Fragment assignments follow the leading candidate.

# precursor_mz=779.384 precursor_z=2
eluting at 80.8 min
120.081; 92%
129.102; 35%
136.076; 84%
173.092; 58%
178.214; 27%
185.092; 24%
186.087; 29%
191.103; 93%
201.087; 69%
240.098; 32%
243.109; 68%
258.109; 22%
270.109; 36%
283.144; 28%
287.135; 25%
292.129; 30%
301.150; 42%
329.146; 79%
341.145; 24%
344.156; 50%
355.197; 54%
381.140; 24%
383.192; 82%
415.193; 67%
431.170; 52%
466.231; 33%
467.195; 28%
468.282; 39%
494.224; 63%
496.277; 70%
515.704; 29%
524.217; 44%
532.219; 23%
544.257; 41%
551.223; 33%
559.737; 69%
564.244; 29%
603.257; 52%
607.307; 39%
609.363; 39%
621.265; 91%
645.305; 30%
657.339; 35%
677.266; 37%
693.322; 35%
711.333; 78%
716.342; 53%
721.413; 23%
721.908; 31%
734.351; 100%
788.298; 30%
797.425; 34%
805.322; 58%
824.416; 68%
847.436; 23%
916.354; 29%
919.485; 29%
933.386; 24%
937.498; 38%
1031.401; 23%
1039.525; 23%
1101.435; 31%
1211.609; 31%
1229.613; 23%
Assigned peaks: 173.092: a2+ | 191.103: y2+ | 201.087: b2+ | 243.109: int(GGQ) | 270.109: int(PDG) | 287.135: int(GQT) | 301.150: a3+ | 329.146: b3+ | 341.145: int(QPD) | 344.156: int(GGQT) | 383.192: int(PDGL) | 415.193: y5-H2O+ | 496.277: int(PDGLI) | 564.244: y6+ | 603.257: y7-H2O+ | 609.363: int(PDGLIL) | 621.265: y7+ | 693.322: b7-H2O+ | 711.333: b7+ | 716.342: y8-H2O+ | 734.351: y8+ | 824.416: b8+ | 847.436: y9+ | 919.485: b9-H2O+ | 937.498: b9+ | 1211.609: y13-H2O+ | 1229.613: y13+
Rank 1: AEQPDGLILGMGGQTA
Confidence: high, 90%
PTMs: none | Chemical formula: C65H108N18O24S | Theoretical neutral mass: 1556.7505 Da | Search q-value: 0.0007 | Species: Homo sapiens | Measured neutral mass: 1556.753 Da

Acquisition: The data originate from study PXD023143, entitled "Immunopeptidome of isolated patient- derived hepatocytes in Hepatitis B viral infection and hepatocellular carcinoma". The sample derives from Homo sapiens. The sample: extract: HLA-I bound peptides (immunoprecipitation). Take into account that no protease digestion was applied to these peptides. Measured on Orbitrap Fusion Lumos (HCD).